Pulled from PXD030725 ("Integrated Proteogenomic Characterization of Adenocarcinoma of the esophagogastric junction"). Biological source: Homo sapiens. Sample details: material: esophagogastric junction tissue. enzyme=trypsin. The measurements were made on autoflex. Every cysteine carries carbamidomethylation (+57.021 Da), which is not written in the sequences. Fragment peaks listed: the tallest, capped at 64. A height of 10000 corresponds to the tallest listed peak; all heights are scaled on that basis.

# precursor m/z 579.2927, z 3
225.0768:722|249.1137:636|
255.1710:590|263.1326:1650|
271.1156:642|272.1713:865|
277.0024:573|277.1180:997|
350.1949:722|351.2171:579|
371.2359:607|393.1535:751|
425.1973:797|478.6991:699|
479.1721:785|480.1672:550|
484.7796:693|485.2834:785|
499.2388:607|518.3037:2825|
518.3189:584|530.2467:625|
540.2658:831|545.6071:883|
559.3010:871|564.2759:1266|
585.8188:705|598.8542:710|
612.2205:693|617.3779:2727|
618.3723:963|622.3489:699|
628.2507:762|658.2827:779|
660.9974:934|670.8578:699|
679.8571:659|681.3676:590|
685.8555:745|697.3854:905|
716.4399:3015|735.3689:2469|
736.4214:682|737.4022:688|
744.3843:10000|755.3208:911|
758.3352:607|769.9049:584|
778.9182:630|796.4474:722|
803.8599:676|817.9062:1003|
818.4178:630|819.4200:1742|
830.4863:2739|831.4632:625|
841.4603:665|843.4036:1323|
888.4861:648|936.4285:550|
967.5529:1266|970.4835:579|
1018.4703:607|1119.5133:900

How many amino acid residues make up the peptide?
14 amino acid residues.

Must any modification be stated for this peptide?
No modifications to list.

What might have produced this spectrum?
TFEDYLHNVVFVPR (very high, 99%)

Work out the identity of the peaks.
- 272.1713: y2+
- 277.1180: internal-FE
- 371.2359: y3+
- 518.3037: y4+
- 617.3779: y5+
- 622.3489: y10++
- 670.8578: y11-H2O++
- 679.8571: y11++
- 716.4399: y6+
- 735.3689: y12-H2O++
- 744.3843: y12++
- 817.9062: y13++
- 830.4863: y7+
- 967.5529: y8+
- 1119.5133: b9+